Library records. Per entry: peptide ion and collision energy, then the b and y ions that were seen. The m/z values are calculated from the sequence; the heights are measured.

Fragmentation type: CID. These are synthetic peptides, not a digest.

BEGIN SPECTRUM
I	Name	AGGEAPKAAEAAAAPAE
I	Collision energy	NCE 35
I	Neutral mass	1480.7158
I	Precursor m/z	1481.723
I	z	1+
483.220, Intensität 0.01 <b6>
600.299, Intensität 0.01 <y7>
611.315, Intensität 0.02 <b7>
682.352, Intensität 0.05 <b8>
729.341, Intensität 0.01 <y8>
753.389, Intensität 0.08 <b9>
800.378, Intensität 0.01 <y9>
871.416, Intensität 0.01 <y10>
882.432, Intensität 0.05 <b10>
953.469, Intensität 0.06 <b11>
999.511, Intensität 0.01 <y11>
1024.506, Intensität 0.11 <b12>
1095.543, Intensität 0.24 <b13>
1096.563, Intensität 0.09 <y12>
1166.580, Intensität 1.00 <b14>
1167.600, Intensität 0.13 <y13>
1263.633, Intensität 0.02 <b15>
1296.643, Intensität 0.01 <y14>
1334.670, Intensität 0.08 <b16>
1353.664, Intensität 0.03 <y15>
1410.686, Intensität 0.01 <y16>
END SPECTRUM

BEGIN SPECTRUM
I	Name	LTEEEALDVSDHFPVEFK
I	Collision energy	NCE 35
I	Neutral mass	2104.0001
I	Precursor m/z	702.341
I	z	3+
212.116, Intensität 0.01 <y3^2+>
215.139, Intensität 0.12 <b2>
294.181, Intensität 0.14 <y2>
310.176, Intensität 0.01 <y5^2+>
344.182, Intensität 0.03 <b3>
423.224, Intensität 0.04 <y3>
452.240, Intensität 0.02 <y7^2+>
473.224, Intensität 0.11 <b4>
509.753, Intensität 0.04 <y8^2+>
522.292, Intensität 0.02 <y4>
553.269, Intensität 0.21 <y9^2+>
602.803, Intensität 0.40 <y10^2+>
619.345, Intensität 0.15 <y5>
660.317, Intensität 0.65 <y11^2+>
670.304, Intensität 0.11 <b12^2+>
673.304, Intensität 0.12 <b6>
716.859, Intensität 0.63 <y12^2+>
743.838, Intensität 0.02 <b13^2+>
766.413, Intensität 0.05 <y6>
786.388, Intensität 0.06 <b7>
792.365, Intensität 0.01 <b14^2+>
816.899, Intensität 1.00 <y14^2+>
841.899, Intensität 0.03 <b15^2+>
901.415, Intensität 0.07 <b8>
903.472, Intensität 0.04 <y7>
979.955, Intensität 0.02 <b17^2+>
1000.483, Intensität 0.04 <b9>
1018.499, Intensität 0.02 <y8>
1087.515, Intensität 0.01 <b10>
1105.531, Intensität 0.05 <y9>
1202.542, Intensität 0.01 <b11>
1204.600, Intensität 0.02 <y10>
1319.627, Intensität 0.01 <y11>
1339.601, Intensität 0.01 <b12>
1432.711, Intensität 0.01 <y12>
1486.670, Intensität 0.01 <b13>
1503.748, Intensität 0.01 <y13>
END SPECTRUM

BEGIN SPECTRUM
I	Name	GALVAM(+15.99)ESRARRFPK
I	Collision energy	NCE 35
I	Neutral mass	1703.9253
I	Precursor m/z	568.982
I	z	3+
196.121, Intensität 0.01 <y3^2+>
242.150, Intensität 0.60 <b3>
244.166, Intensität 0.13 <y2>
274.171, Intensität 0.01 <y4^2+>
341.218, Intensität 0.20 <b4>
352.222, Intensität 0.02 <y5^2+>
387.740, Intensität 0.07 <y6^2+>
391.234, Intensität 0.17 <y3>
412.255, Intensität 0.10 <b5>
466.237, Intensität 0.08 <b9^2+>
509.307, Intensität 0.77 <y8^2+>
547.335, Intensität 0.38 <y4>
559.291, Intensität 0.27 <b6>
579.806, Intensität 0.09 <b11^2+>
647.346, Intensität 0.10 <y10^2+>
657.857, Intensität 0.30 <b12^2+>
682.864, Intensität 1.00 <y11^2+>
688.333, Intensität 0.13 <b7>
731.391, Intensität 0.19 <b13^2+>
732.399, Intensität 0.66 <y12^2+>
774.473, Intensität 0.05 <y6>
775.365, Intensität 0.03 <b8>
779.917, Intensität 0.12 <b14^2+>
788.941, Intensität 0.22 <y13^2+>
824.459, Intensität 0.06 <y14^2+>
930.574, Intensität 0.01 <y7>
931.467, Intensität 0.03 <b9>
1002.504, Intensität 0.01 <b10>
1158.605, Intensität 0.01 <b11>
END SPECTRUM

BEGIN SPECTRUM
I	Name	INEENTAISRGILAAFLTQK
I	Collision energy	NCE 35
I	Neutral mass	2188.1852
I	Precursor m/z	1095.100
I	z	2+
357.177, Intensität 0.02 <b3>
376.219, Intensität 0.22 <y3>
486.219, Intensität 0.06 <b4>
489.303, Intensität 0.21 <y4>
531.321, Intensität 0.01 <y10^2+>
564.786, Intensität 0.02 <b10^2+>
593.297, Intensität 0.04 <b11^2+>
600.262, Intensität 0.07 <b5>
609.372, Intensität 0.03 <y11^2+>
636.372, Intensität 0.40 <y5>
649.839, Intensität 0.05 <b12^2+>
701.310, Intensität 0.04 <b6>
707.409, Intensität 0.36 <y6>
709.430, Intensität 0.04 <y13^2+>
772.347, Intensität 0.09 <b7>
777.418, Intensität 0.12 <b15^2+>
778.446, Intensität 0.42 <y7>
795.472, Intensität 0.10 <y15^2+>
850.952, Intensität 0.11 <b16^2+>
852.494, Intensität 0.36 <y16^2+>
885.431, Intensität 0.08 <b8>
891.530, Intensität 0.42 <y8>
907.494, Intensität 0.07 <b17^2+>
917.015, Intensität 0.33 <y17^2+>
981.536, Intensität 0.19 <y18^2+>
1004.614, Intensität 0.11 <y9>
1038.558, Intensität 0.18 <y19^2+>
1061.635, Intensität 0.32 <y10>
1128.564, Intensität 0.28 <b10>
1185.586, Intensität 0.16 <b11>
1217.736, Intensität 0.12 <y11>
1298.670, Intensität 0.67 <b12>
1304.769, Intensität 0.48 <y12>
1411.754, Intensität 0.70 <b13>
1417.853, Intensität 0.26 <y13>
1482.791, Intensität 0.79 <b14>
1488.890, Intensität 0.13 <y14>
1553.828, Intensität 1.00 <b15>
1589.937, Intensität 0.06 <y15>
1700.897, Intensität 0.45 <b16>
1703.980, Intensität 0.05 <y16>
1813.981, Intensität 0.63 <b17>
1833.023, Intensität 0.03 <y17>
1915.028, Intensität 0.27 <b18>
END SPECTRUM

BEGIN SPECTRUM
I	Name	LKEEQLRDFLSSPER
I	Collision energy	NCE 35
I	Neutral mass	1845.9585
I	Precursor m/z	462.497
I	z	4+
175.119, Intensität 0.01 <y1>
201.111, Intensität 0.03 <y3^2+>
242.186, Intensität 0.01 <b2>
244.627, Intensität 0.01 <y4^2+>
288.143, Intensität 0.01 <y5^2+>
304.162, Intensität 0.01 <y2>
371.211, Intensität 0.01 <b6^2+>
371.229, Intensität 0.01 <b3>
387.208, Intensität 0.01 <b9^3+>
401.214, Intensität 0.08 <y3>
407.219, Intensität 0.01 <y10^3+>
418.219, Intensität 0.01 <y7^2+>
424.903, Intensität 0.02 <b10^3+>
449.261, Intensität 0.01 <b7^2+>
453.914, Intensität 1.00 <b11^3+>
475.733, Intensität 0.01 <y8^2+>
482.924, Intensität 0.01 <b12^3+>
488.246, Intensität 0.02 <y4>
492.920, Intensität 0.01 <y12^3+>
506.775, Intensität 0.01 <b8^2+>
515.275, Intensität 0.01 <b13^3+>
553.783, Intensität 0.01 <y9^2+>
558.290, Intensität 0.01 <b14^3+>
575.278, Intensität 0.03 <y5>
578.632, Intensität 0.01 <y14^3+>
580.309, Intensität 0.04 <b9^2+>
610.325, Intensität 0.01 <y10^2+>
628.330, Intensität 0.01 <b5>
636.851, Intensität 0.07 <b10^2+>
674.354, Intensität 0.01 <y11^2+>
680.367, Intensität 0.03 <b11^2+>
688.362, Intensität 0.01 <y6>
723.883, Intensität 0.04 <b12^2+>
741.414, Intensität 0.01 <b6>
772.409, Intensität 0.01 <b13^2+>
1106.559, Intensität 0.01 <y9>
END SPECTRUM

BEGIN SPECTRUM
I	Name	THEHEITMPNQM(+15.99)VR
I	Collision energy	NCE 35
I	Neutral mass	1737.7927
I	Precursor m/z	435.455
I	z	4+
169.077, Intensität 0.02 <b4^3+>
175.119, Intensität 0.45 <y1>
211.115, Intensität 0.05 <y3^2+>
212.091, Intensität 0.21 <b5^3+>
239.114, Intensität 0.05 <b2>
249.786, Intensität 0.01 <b6^3+>
253.111, Intensität 0.03 <b4^2+>
274.187, Intensität 0.64 <y2>
275.144, Intensität 0.32 <y4^2+>
283.468, Intensität 0.03 <b7^3+>
317.633, Intensität 0.09 <b5^2+>
332.166, Intensität 0.04 <y5^2+>
368.156, Intensität 0.03 <b3>
374.175, Intensität 0.13 <b6^2+>
380.692, Intensität 0.23 <y6^2+>
397.513, Intensität 0.68 <b10^3+>
421.223, Intensität 0.91 <y3>
424.698, Intensität 0.23 <b7^2+>
440.200, Intensität 0.07 <b11^3+>
446.212, Intensität 0.07 <y7^2+>
489.211, Intensität 0.79 <b12^3+>
490.219, Intensität 1.00 <b8^2+>
496.736, Intensität 0.08 <y8^2+>
505.215, Intensität 0.07 <b4>
522.234, Intensität 0.13 <b13^3+>
538.745, Intensität 0.39 <b9^2+>
549.281, Intensität 0.47 <y4>
553.278, Intensität 0.26 <y9^2+>
595.767, Intensität 0.54 <b10^2+>
617.800, Intensität 0.01 <y10^2+>
634.258, Intensität 0.01 <b5>
659.796, Intensität 0.16 <b11^2+>
663.324, Intensität 0.05 <y5>
686.329, Intensität 0.02 <y11^2+>
733.314, Intensität 0.08 <b12^2+>
747.342, Intensität 0.01 <b6>
760.377, Intensität 0.02 <y6>
848.390, Intensität 0.04 <b7>
891.418, Intensität 0.01 <y7>
979.430, Intensität 0.07 <b8>
END SPECTRUM

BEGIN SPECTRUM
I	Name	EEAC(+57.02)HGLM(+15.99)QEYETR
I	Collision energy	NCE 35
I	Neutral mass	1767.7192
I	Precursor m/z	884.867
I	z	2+
259.092, Intensität 0.01 <b2>
276.167, Intensität 0.17 <y2>
330.130, Intensität 0.02 <b3>
399.166, Intensität 0.01 <b7^2+>
405.209, Intensität 0.09 <y3>
486.708, Intensität 0.01 <y7^2+>
490.160, Intensität 0.02 <b4>
568.273, Intensität 0.35 <y4>
601.234, Intensität 0.02 <b10^2+>
627.219, Intensität 0.26 <b5>
640.290, Intensität 0.40 <y10^2+>
682.766, Intensität 0.01 <b11^2+>
684.241, Intensität 0.36 <b6>
697.315, Intensität 0.16 <y5>
720.306, Intensität 0.30 <y11^2+>
755.824, Intensität 0.74 <y12^2+>
797.325, Intensität 0.23 <b7>
797.811, Intensität 0.23 <b13^2+>
820.346, Intensität 0.52 <y13^2+>
825.374, Intensität 0.25 <y6>
944.360, Intensität 0.11 <b8>
972.409, Intensität 0.30 <y7>
1072.419, Intensität 0.09 <b9>
1085.493, Intensität 0.18 <y8>
1142.515, Intensität 1.00 <y9>
1201.461, Intensität 0.17 <b10>
1279.574, Intensität 0.32 <y10>
1364.525, Intensität 0.09 <b11>
1439.604, Intensität 0.02 <y11>
1493.567, Intensität 0.25 <b12>
1510.641, Intensität 0.02 <y12>
1594.615, Intensität 0.04 <b13>
END SPECTRUM

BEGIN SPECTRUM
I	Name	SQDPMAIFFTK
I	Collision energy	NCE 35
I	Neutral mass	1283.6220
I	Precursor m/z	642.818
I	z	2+
216.098, Intensität 0.18 <b2>
248.160, Intensität 0.02 <y2>
328.194, Intensität 0.01 <y5^2+>
331.125, Intensität 0.31 <b3>
395.229, Intensität 0.08 <y3>
428.178, Intensität 0.01 <b4>
429.233, Intensität 0.01 <y7^2+>
477.760, Intensität 0.03 <y8^2+>
535.273, Intensität 0.10 <y9^2+>
542.297, Intensität 0.46 <y4>
559.218, Intensität 0.03 <b5>
599.302, Intensität 0.02 <y10^2+>
630.255, Intensität 0.08 <b6>
655.381, Intensität 0.09 <y5>
726.419, Intensität 0.07 <y6>
743.339, Intensität 0.31 <b7>
857.459, Intensität 0.04 <y7>
890.408, Intensität 0.06 <b8>
954.512, Intensität 0.94 <y8>
1037.476, Intensität 0.06 <b9>
1069.539, Intensität 1.00 <y9>
1138.524, Intensität 0.03 <b10>
1197.597, Intensität 0.01 <y10>
END SPECTRUM

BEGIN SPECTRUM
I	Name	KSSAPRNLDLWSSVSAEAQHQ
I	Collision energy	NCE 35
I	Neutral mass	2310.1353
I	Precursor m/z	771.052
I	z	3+
216.134, Intensität 0.01 <b2>
236.132, Intensität 0.01 <b5^2+>
242.119, Intensität 0.02 <y4^2+>
284.135, Intensität 0.25 <y2>
303.166, Intensität 0.03 <b3>
314.182, Intensität 0.01 <b6^2+>
342.159, Intensität 0.01 <y6^2+>
371.204, Intensität 0.02 <b7^2+>
374.203, Intensität 0.02 <b4>
385.675, Intensität 0.03 <y7^2+>
412.194, Intensität 0.08 <y3>
435.209, Intensität 0.01 <y8^2+>
471.256, Intensität 0.03 <b5>
478.725, Intensität 0.01 <y9^2+>
483.231, Intensität 0.27 <y4>
485.259, Intensität 0.30 <b9^2+>
522.241, Intensität 0.03 <y10^2+>
541.801, Intensität 0.26 <b10^2+>
612.274, Intensität 0.47 <y5>
615.281, Intensität 0.06 <y11^2+>
627.357, Intensität 0.09 <b6>
634.841, Intensität 0.52 <b11^2+>
671.823, Intensität 0.07 <y12^2+>
678.357, Intensität 0.58 <b12^2+>
683.311, Intensität 0.48 <y6>
729.336, Intensität 0.11 <y13^2+>
741.400, Intensität 0.13 <b7>
771.407, Intensität 0.01 <b14^2+>
814.923, Intensität 0.61 <b15^2+>
850.442, Intensität 0.40 <b16^2+>
854.484, Intensität 0.06 <b8>
869.411, Intensität 0.35 <y8>
914.963, Intensität 0.58 <b17^2+>
950.482, Intensität 0.25 <b18^2+>
956.443, Intensität 0.43 <y9>
969.477, Intensität 0.29 <y17^2+>
969.511, Intensität 0.29 <b9>
1004.995, Intensität 0.03 <y18^2+>
1014.511, Intensität 0.63 <b19^2+>
1043.475, Intensität 0.53 <y10>
1048.511, Intensität 0.26 <y19^2+>
1082.595, Intensität 0.58 <b10>
1083.040, Intensität 0.58 <b20^2+>
1092.027, Intensität 1.00 <y20^2+>
1229.555, Intensität 0.09 <y11>
1268.675, Intensität 0.07 <b11>
1342.639, Intensität 0.10 <y12>
1355.707, Intensität 0.04 <b12>
1442.739, Intensität 0.01 <b13>
1541.807, Intensität 0.01 <b14>
1570.750, Intensität 0.01 <y14>
1684.792, Intensität 0.01 <y15>
1899.956, Intensität 0.01 <b18>
END SPECTRUM

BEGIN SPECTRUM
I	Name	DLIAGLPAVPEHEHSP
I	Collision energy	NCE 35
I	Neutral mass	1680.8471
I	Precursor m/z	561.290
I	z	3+
203.103, Intensität 0.01 <y2>
229.118, Intensität 0.12 <b2>
235.106, Intensität 0.01 <y4^2+>
340.162, Intensität 0.01 <y3>
342.202, Intensität 0.15 <b3>
368.156, Intensität 0.02 <y6^2+>
413.239, Intensität 0.09 <b4>
416.683, Intensität 0.01 <y7^2+>
466.217, Intensität 0.01 <y8^2+>
469.204, Intensität 0.01 <y4>
470.261, Intensität 0.02 <b5>
501.736, Intensität 0.04 <y9^2+>
550.262, Intensität 0.16 <y10^2+>
583.345, Intensität 0.03 <b6>
606.804, Intensität 0.05 <y11^2+>
607.332, Intensität 0.05 <b12^2+>
635.315, Intensität 0.52 <y12^2+>
670.833, Intensität 1.00 <y13^2+>
680.398, Intensität 0.01 <b7>
727.375, Intensität 0.31 <y14^2+>
735.306, Intensität 0.05 <y6>
740.383, Intensität 0.01 <b14^2+>
751.435, Intensität 0.01 <b8>
783.899, Intensität 0.05 <b15^2+>
783.917, Intensität 0.05 <y15^2+>
832.358, Intensität 0.01 <y7>
850.503, Intensität 0.01 <b9>
931.427, Intensität 0.01 <y8>
947.556, Intensität 0.01 <b10>
1002.464, Intensität 0.01 <y9>
1099.517, Intensität 0.01 <y10>
END SPECTRUM